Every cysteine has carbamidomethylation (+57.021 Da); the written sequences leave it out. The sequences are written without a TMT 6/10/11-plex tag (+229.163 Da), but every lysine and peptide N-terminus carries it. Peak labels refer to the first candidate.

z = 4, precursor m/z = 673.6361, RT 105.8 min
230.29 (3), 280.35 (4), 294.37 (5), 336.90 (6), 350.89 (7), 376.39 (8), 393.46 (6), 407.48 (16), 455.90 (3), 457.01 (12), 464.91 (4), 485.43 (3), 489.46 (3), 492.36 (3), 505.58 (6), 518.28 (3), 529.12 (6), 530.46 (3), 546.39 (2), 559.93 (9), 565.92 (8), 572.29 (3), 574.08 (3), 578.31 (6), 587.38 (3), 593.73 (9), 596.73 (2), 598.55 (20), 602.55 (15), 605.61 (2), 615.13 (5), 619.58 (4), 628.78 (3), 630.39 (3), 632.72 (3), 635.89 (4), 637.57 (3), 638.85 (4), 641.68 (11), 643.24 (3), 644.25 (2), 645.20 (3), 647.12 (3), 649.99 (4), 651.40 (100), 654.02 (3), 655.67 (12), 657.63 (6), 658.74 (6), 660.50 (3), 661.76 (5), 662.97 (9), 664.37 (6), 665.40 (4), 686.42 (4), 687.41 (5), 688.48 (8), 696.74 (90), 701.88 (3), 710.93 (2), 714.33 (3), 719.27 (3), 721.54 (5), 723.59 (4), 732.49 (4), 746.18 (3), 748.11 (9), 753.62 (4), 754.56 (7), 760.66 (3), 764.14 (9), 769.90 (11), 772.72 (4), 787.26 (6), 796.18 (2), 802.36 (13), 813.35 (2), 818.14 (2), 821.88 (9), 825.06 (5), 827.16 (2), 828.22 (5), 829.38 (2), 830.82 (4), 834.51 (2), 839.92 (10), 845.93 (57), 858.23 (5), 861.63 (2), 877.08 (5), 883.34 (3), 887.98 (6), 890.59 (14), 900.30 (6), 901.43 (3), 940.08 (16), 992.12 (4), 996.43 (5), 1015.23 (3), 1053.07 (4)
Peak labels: {"b3^2+": 407.48, "b4^2+": 457.01, "b11^3+": 559.93, "b1": 587.38, "b7^2+": 593.73, "y6": 686.42, "y12^2+": 696.74, "b17^3+": 764.14, "b18^3+": 802.36, "b19^3+": 839.92, "y16^2+": 890.59, "y17^2+": 940.08}
Rank 1: KLLVGSEDYGRDLTGVQNLR (0.99)
Formula: C112[13C]8H201N31[15N]2O36
Calculated monoisotopic mass: 2690.5121 Da
Precursor mass error: +1.2 ppm
Bonds covered: 10 of 19
Protein match: Spectrin alpha chain, non-erythrocytic 1 (SPTAN1, Q13813)
Species: Homo sapiens
Residues the ladder does not order: G5-E7, Y9-R11, D12-T14, G15-Q17

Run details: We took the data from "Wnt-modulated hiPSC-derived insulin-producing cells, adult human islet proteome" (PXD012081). Taxon: Homo sapiens. Conditions of this sample: run type: fraction series; material: hiPSC-derived pancreatic endocrine cells and adult pancreatic islets (mixed in TMT pool); extract: basic pH reversed-phase peptide fraction. Digest: trypsin. Mass spectrometer Orbitrap Fusion, fragmentation CID. MS2 resolution: low (0.5 m/z tolerance).